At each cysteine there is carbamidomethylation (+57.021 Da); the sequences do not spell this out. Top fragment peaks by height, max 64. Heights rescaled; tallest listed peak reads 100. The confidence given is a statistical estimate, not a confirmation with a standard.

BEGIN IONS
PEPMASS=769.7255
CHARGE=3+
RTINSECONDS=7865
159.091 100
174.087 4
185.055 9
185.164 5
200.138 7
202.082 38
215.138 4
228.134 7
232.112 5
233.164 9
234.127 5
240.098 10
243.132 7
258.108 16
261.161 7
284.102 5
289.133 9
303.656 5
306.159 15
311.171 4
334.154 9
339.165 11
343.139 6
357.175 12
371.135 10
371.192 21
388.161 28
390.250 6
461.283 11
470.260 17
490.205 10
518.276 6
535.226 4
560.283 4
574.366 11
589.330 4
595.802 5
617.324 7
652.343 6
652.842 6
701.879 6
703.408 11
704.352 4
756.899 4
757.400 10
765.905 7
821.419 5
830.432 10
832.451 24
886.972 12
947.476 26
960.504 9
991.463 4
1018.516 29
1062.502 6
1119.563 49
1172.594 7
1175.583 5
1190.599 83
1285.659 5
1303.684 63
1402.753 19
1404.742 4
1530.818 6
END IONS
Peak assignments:
461.283: y4
574.366: y5 +L
703.408: y6 +E
832.451: y7 +E
947.476: y8 +D
1018.516: y9 +A
1119.563: y10 +T
560.283: y10(2+)
1190.599: y11 +A
595.802: y11(2+)
1303.684: y12 +I
652.343: y12(2+)
1402.753: y13 +V
701.879: y13(2+)
1530.818: y14 +Q
765.905: y14(2+)
830.432: y15(2+) +E
886.972: y16(2+) +L
960.504: y17(2+) +F
202.082: b2 +SN
388.161: b3 +W
535.226: b4 +F
1172.594: y11-H2O
756.899: y14-H2O(2+)
757.400: y14-NH3(2+)
821.419: y15-H2O(2+)
185.055: b2-NH3
371.135: b3-NH3
174.087: a2
200.138: int. QV-CO
215.138: int. LE-CO
228.134: int. QV
233.164: int. FL-CO
240.098: int. EQ-H2O
243.132: int. LE
258.108: int. EQ
261.161: int. FL
306.159: int. WF-CO
334.154: int. WF
339.165: int. EQV-H2O
357.175: int. EQV
371.192: int. LEQ
470.260: int. LEQV
159.091: W immonium
652.842: y12(2+) 13C
Peptide candidates:
* SNWFLEQVIATADEELASRK, 0.99
Calculated mass: 2306.1543 Da
Error: +0.2 ppm
Cleavages seen: 15 of 19
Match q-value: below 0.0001
Protein: Aminopeptidase (pepC, A0AAX1K125)
Organism: Streptococcus mutans
Observed mass: 2306.155 Da
Order taken from the database: S1-N2, A17-K20

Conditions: This sample is of Streptococcus mutans serotype C origin. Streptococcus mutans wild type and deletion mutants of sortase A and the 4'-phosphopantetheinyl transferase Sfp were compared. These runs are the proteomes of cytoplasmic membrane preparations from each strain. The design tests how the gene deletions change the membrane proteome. Conditions of this sample: material: cytoplasmic membrane; medium: Terleckyj defined medium; genotype: wild type. Enzymatic digestion was performed using trypsin. For these measurements the instrument was Q Exactive HF.